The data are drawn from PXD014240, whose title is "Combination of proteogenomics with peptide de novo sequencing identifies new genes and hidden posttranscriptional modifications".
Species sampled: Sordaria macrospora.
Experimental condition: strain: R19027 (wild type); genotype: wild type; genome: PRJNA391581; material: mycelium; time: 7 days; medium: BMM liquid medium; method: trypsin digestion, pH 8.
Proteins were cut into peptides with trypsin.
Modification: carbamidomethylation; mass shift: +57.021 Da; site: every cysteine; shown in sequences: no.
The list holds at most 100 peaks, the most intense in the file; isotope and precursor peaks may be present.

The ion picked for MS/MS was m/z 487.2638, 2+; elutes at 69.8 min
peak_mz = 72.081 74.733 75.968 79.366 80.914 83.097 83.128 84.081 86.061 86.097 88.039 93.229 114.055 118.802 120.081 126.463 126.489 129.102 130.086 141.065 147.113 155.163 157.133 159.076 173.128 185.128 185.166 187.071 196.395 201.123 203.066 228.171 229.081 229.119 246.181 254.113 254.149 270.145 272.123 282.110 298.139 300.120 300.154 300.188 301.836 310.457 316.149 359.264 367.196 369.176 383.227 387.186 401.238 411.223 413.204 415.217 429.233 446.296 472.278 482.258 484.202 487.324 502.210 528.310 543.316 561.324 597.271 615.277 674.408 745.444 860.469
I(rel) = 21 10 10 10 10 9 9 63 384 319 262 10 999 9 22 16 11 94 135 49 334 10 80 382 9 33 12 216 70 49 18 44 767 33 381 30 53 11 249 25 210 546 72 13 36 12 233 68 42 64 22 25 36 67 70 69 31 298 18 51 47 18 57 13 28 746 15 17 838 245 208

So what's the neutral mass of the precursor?
(m/z − 1.00728) × 2 = 972.513 Da.

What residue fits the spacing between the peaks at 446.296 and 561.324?
The interval measures 115.028 and matches aspartate (D), residue mass 115.027.

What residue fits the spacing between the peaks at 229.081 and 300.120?
The observed gap, 71.039, agrees with the residue mass of alanine (A), 71.037.

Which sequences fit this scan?
[Acetyl]-ADALDSIVK (prob. 99%)

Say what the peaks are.
72.081 imm(V)
84.081 imm(K-NH3)
86.061 a1+
86.097 imm(L/I)
88.039 imm(D)
114.055 b1+
129.102 y1-H2O+
130.086 y1-NH3+
147.113 y1+
157.133 internal AL-CO
159.076 internal DA-CO
173.128 internal SI-CO
185.128 internal AL
187.071 internal DA
201.123 internal SI
203.066 internal DS
228.171 y2-H2O+
229.081 b2+
229.119 internal LD
246.181 y2+
272.123 a3+
282.110 b3-H2O+
298.139 internal LDS-H2O
300.120 b3+
300.154 internal DAL
316.149 internal LDS
359.264 y3+
387.186 internal ALDS
413.204 b4+
415.217 internal DSIV
429.233 internal LDSI
446.296 y4+
543.316 y5-H2O+
561.324 y5+
674.408 y6+
745.444 y7+
860.469 y8+